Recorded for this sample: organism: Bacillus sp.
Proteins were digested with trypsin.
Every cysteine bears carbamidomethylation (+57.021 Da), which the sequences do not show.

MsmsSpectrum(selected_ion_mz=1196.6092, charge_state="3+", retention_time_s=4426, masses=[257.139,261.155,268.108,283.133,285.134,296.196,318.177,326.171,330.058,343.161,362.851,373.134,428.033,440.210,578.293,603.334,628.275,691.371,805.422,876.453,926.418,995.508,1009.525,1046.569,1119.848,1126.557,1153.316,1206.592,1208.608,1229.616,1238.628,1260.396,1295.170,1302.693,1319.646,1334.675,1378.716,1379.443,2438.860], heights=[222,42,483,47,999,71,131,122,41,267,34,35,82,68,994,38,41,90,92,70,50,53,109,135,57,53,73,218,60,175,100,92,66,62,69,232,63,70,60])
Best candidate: FHPEVNEEEVKALSIWMTLKCGIANLPYGGGK
Confidence: very likely, 90%
Elemental formula: C162H251N41O47S2 | Precursor error: +2.9 ppm | Share of listed intensity explained: 66% | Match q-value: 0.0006 | Observed mass: 3586.806 Da
Peak labels: 257.139 a2; 261.155 y3; 285.134 b2; 318.177 y4; 326.171 int PEV; 343.161 int EVN; 373.134 int NEE; 440.210 int PEVN; 578.293 y6; 691.371 y7; 805.422 y8; 876.453 y9; 1046.569 y11; 1206.592 y12; 1295.170 y24-17^2+; 1334.675 y13